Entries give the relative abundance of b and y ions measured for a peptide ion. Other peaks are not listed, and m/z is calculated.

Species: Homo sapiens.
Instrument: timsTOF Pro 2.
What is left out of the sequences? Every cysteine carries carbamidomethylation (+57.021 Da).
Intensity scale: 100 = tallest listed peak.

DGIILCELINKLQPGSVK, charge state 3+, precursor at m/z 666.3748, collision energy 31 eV
244.147=60 y5^2
286.140=71 b3
399.224=36 b4
487.287=51 y5
512.308=81 b5
598.872=30 y11^2
615.346=40 y6
663.393=47 y12^2
728.430=56 y7
743.408=93 y13^2
799.950=79 y14^2
856.492=69 y15^2
856.525=100 y8
970.568=59 y9
1083.652=29 y10
1269.687=66 b11
1325.779=48 y12

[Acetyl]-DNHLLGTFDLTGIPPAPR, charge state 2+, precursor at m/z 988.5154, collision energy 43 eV
272.172=14 y2
537.314=100 y5
650.398=67 y6
707.420=44 y7
921.552=52 y9
1036.579=34 y10
1183.647=45 y11
1341.716=14 y13
1439.717=53 b13
1454.800=44 y14
1567.884=39 y15

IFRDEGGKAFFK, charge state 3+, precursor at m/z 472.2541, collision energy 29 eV
294.181=64 y2
417.261=50 b3
441.250=42 y3
442.237=99 y8^2
452.238=41 b8^2
487.756=58 b9^2
512.287=68 y4
532.288=100 b4
561.291=82 b10^2
651.336=87 y11^2
661.330=13 b5
697.403=65 y6
718.352=13 b6
775.373=27 b7
974.505=59 b9
998.494=31 y9

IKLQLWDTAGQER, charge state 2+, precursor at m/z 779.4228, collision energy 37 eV
242.186=64 b2
304.162=8 y2
355.270=47 b3
483.329=50 b4
489.242=18 y4
560.279=21 y5
596.413=42 b5
661.326=100 y6
776.353=53 y7
782.492=57 b6
897.519=33 b7
962.433=88 y8
1069.604=25 b9
1075.517=46 y9
1203.575=60 y10
1316.659=31 y11
1383.727=8 b12

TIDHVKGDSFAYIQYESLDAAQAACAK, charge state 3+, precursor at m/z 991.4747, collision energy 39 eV
520.255=19 y5
566.293=100 b5
586.291=14 b11^2
719.350=14 y7
724.364=49 b13^2
790.388=39 y8
905.415=14 y9
1092.018=59 b19^2
1105.531=52 y11
1234.573=14 y12
1397.637=14 y13
1447.722=16 b13

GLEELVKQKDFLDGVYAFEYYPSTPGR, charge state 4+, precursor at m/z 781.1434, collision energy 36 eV
307.666=9 y6^2
329.193=61 y3
429.198=11 b4
430.241=46 y4
513.303=23 b9^2
517.273=18 y5
542.282=31 b5
614.326=100 y6
641.350=23 b6
758.406=41 b13^2
769.445=28 b7
777.389=37 y7
786.917=25 b14^2
836.451=13 b15^2
940.452=9 y8
953.501=10 b17^2
1091.557=46 b19^2
1254.620=36 b21^2
1445.713=22 b25^2

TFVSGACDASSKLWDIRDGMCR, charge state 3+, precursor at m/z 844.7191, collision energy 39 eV
249.123=47 b2
335.150=8 y2
348.192=41 b3
435.224=24 b4
454.215=64 y7^2
523.212=49 y4
604.769=32 y9^2
661.311=37 y10^2
812.390=7 y13^2
869.909=9 b16^2
905.422=7 y15^2
907.424=17 y7
985.438=15 y16^2
1020.956=16 y17^2
1022.451=38 y8
1049.467=38 y18^2
1092.983=100 y19^2
1142.517=25 y20^2
1211.536=16 b12
1625.726=9 b15

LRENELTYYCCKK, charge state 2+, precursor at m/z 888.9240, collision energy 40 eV
399.235=43 b3
435.238=85 y3
595.269=18 y4
642.321=16 b5
755.405=52 b6
758.332=100 y5
856.452=46 b7
1019.516=39 b8
1022.443=25 y7
1182.579=59 b9
1502.640=20 b11
1630.735=43 b12

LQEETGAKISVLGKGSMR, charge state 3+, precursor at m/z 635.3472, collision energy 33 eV
371.193=24 b3
374.710=51 y7^2
393.191=44 y3
429.222=70 b8^2
450.213=10 y4
500.235=100 b4
578.308=23 y5
588.350=26 y11^2
623.869=64 y12^2
635.329=55 y6
635.356=87 b12^2
702.903=73 y14^2
727.914=21 b14^2
748.413=65 y7
767.424=48 y15^2
831.946=50 y16^2
847.482=39 y8
895.975=34 y17^2
934.514=32 y9
1047.598=49 y10
1175.693=20 y11
1246.730=50 y12

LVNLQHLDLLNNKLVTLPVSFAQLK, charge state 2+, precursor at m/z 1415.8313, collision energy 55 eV
705.404=68 b6
792.461=100 y7
889.514=42 y8
1046.599=22 b9
1159.683=42 b10
1515.864=20 b13
1628.948=56 b14

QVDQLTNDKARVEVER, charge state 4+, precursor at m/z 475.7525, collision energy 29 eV
304.162=54 y2
343.161=29 b3
394.225=78 y6^2
403.230=53 y3
429.743=51 y7^2
493.791=100 y8^2
521.762=34 b9^2
532.273=49 y4
551.304=72 y9^2
557.280=48 b10^2
584.304=10 b5
608.326=88 y10^2
631.341=9 y5
658.849=37 y11^2
715.392=70 y12^2
779.421=57 y13^2
986.574=24 y8

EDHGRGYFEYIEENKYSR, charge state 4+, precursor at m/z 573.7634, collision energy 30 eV
262.151=64 y2
382.136=30 b3
398.701=63 y6^2
408.175=93 b7^2
425.214=73 y3
463.222=75 y7^2
481.709=89 b8^2
546.231=66 b9^2
553.309=100 y4
601.296=16 y9^2
627.762=60 b10^2
652.280=55 b6
667.352=81 y5
684.304=38 b11^2
796.395=78 y6
849.394=33 y13^2
925.437=49 y7
927.444=63 y14^2
962.411=77 b8
1038.521=51 y8
1091.454=64 b9
1254.517=90 b10
1330.627=55 y10